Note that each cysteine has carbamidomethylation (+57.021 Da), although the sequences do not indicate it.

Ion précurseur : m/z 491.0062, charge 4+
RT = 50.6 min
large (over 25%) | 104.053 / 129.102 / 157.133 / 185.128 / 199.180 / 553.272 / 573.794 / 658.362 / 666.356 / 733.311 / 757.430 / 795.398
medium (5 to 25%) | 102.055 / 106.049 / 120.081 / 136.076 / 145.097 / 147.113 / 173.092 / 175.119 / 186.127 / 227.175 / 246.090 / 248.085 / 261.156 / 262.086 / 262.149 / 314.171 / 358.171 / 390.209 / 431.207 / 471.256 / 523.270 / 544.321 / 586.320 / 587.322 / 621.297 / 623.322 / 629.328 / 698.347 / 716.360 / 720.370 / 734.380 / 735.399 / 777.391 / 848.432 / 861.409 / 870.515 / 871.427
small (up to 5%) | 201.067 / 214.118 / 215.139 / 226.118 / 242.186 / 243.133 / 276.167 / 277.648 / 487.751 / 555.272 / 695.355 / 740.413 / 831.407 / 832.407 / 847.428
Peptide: KNDLTGSVTAIKPDEMNK
Probability correct: 0.99
Formula: C82H141N23O30S | Calculated monoisotopic mass: 1959.9935 Da | Backbone bonds with an ion: 12 of 17 | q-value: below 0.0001 | Neutral mass: 1959.996 Da | Order not fixed by the main ion series: K1-D3, P13-M16
Peak assignments: y1-H2O at 129.10 | y10^2 at 573.79 | imm M at 104.05 | y6 at 733.31 | b7 at 716.36 | b7-H2O at 698.35 | y7 at 861.41 | y9^2 at 523.27 | y1 at 147.11 | b4 at 471.26 | imm E at 102.06 | y7^2 at 431.21 | y2 at 261.16 | b6 at 629.33 | b3 at 358.17 | y11^2 at 623.32 | y8^2 at 487.75 | b5-H2O^2 at 277.65 | b2-NH3 at 226.12 | y13^2 at 695.36 | b5-NH3 at 555.27
Likely co-fragmented peptide: AIELYNTR (2+, m/z 490.26): y1 at 175.12 | b2 at 185.13 | y2 at 276.17 | b3 at 314.17 | y3 at 390.21 | y4 at 553.27 | y5 at 666.36 | y6 at 795.40

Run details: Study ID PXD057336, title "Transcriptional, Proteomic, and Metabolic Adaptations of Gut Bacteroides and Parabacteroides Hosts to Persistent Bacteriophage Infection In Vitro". Pellets and lyophilized supernatants were lysed in SDS/TEAB, reduced with DTT, alkylated with IAA and trypsin-digested on S-Trap columns. 1D nanoLC-MS/MS ran on a 75 cm C18 column with a 140 min gradient on an Orbitrap Exploris 480, top-15 DDA. The protease used was trypsin. Acquisition: HCD on Orbitrap Exploris 480.